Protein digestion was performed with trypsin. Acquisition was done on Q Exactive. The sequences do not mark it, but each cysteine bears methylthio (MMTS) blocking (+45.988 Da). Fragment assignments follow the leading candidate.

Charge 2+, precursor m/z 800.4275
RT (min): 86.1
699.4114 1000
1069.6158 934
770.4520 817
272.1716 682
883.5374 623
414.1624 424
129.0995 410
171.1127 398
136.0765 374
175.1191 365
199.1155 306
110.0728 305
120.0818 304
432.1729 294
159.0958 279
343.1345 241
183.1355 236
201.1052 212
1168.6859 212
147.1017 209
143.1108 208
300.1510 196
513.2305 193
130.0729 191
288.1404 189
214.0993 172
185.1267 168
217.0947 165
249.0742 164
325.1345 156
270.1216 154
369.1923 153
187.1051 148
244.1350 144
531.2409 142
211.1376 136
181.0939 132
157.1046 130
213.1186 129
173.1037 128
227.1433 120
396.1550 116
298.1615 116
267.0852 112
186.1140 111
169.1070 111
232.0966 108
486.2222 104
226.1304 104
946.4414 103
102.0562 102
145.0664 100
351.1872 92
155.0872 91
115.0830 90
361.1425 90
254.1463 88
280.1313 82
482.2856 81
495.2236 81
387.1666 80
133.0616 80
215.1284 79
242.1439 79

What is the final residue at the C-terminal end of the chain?
R, that is, arginine.

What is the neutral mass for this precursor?
The m/z less the proton mass (1.00728), all multiplied by 2, is 1598.840 Da.

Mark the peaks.
175.1191 y1, 699.4114 y7, 770.4520 y8, 883.5374 y9, 1069.6158 y10, 1168.6859 y11, 432.1729 b5, 531.2409 b6, 414.1624 b5-H2O, 513.2305 b6-H2O, 102.0562 E immonium

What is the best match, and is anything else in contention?
SGSEAVWLAPGVTAVR
Match probability: 99%

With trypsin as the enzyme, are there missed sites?
The peptide contains none.

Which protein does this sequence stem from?
CUE domain-containing protein (KY290_034136, A0ABQ7U464), residues 65 to 80 (not unique: other genes encoding it, 1).

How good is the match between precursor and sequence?
Calculated m/z 800.4281 implies an error of -0.8 ppm.